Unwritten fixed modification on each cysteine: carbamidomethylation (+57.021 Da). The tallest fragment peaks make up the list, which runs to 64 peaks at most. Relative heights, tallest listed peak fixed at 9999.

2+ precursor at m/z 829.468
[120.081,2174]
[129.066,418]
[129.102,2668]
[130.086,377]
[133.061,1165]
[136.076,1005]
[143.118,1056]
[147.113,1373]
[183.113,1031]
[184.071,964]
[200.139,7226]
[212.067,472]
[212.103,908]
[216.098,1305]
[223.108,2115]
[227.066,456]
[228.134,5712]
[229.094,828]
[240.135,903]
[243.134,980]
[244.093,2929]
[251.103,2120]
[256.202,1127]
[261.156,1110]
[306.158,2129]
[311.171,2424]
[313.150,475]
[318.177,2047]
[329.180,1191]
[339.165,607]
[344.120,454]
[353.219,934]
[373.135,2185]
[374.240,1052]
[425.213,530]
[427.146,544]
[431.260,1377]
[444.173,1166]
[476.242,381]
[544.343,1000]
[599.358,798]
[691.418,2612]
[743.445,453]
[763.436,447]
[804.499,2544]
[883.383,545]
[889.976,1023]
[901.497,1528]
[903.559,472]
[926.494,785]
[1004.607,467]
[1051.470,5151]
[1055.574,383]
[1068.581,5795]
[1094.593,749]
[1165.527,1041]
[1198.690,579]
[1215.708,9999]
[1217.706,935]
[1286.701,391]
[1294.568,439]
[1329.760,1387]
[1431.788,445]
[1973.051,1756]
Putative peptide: NLTNPNTVIFLIGNK
Estimated confidence: secure, 99%
PTMs: none
Calculated monoisotopic mass: 1656.9199 Da
Intensity explained: 51%
Backbone bonds with an ion: 12 of 14
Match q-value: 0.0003
Protein's organism: Nematostella vectensis
Marked peaks: 120.081 (imm. F) | 129.102 (y1-H2O+) | 130.086 (y1-NH3+) | 147.113 (y1+) | 200.139 (a2+) | 212.103 (int NP) | 216.098 (int TN) | 228.134 (b2+) | 261.156 (y2+) | 311.171 (b3-H2O+) | 313.150 (int TNP) | 318.177 (y3+) | 329.180 (b3+) | 425.213 (b4-H2O+) | 431.260 (y4+) | 544.343 (y5+) | 599.358 (y11-H2O++) | 691.418 (y6+) | 763.436 (y14-H2O++) | 804.499 (y7+) | 903.559 (y8+) | 1004.607 (y9+) | 1198.690 (y11-NH3+) | 1215.708 (y11+) | 1329.760 (y12+)

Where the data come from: The sample was taken from Nematostella vectensis. Cleavage enzyme: trypsin. What were the spectra measured on? Q Exactive. Peaks come from MaxQuant's processed lists, in which most multiply charged fragments are given as 1+.